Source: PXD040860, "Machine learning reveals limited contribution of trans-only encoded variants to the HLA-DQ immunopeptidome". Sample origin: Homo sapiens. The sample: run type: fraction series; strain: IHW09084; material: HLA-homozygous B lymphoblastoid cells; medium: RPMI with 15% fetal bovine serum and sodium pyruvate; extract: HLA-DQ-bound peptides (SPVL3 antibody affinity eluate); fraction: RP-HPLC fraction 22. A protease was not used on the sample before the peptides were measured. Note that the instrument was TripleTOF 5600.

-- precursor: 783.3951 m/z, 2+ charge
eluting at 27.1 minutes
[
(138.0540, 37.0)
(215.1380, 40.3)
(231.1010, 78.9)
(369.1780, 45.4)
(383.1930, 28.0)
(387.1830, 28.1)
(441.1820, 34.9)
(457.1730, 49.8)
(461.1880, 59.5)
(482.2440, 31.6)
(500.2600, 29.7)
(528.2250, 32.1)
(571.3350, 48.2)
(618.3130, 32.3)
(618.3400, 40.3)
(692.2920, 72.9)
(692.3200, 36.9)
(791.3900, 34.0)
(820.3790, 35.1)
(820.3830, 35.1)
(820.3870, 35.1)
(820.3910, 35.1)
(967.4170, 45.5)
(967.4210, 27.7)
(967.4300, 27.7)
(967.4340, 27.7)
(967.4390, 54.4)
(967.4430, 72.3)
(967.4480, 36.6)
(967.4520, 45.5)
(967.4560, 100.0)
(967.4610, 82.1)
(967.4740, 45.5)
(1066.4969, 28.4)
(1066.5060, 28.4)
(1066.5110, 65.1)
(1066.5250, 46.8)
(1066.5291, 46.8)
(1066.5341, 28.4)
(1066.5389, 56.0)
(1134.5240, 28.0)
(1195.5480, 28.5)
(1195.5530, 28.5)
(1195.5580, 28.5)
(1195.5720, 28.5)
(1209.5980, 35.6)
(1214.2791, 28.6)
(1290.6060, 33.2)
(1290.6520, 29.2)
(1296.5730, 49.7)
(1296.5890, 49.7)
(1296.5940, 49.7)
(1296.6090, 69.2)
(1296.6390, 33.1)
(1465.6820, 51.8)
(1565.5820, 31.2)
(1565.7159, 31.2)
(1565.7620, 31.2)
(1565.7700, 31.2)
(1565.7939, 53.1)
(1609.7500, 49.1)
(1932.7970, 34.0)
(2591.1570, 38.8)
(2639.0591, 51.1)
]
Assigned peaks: {"y6": 618.3130, "y8": 820.3790, "y9": 967.4480, "y10": 1066.5110, "y11": 1195.5580, "b12": 1290.6520, "y12": 1296.6090, "parent": 1565.7700}
Top hit: VGITEVFSDRADLSG
P(correct): 0.90
Runners-up: -
Formula: C67H108N18O25
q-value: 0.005
Neutral mass: 1564.776 Da
Order not fixed by the main ion series: V1-I3, S8-D9, R10-D12, L13-G15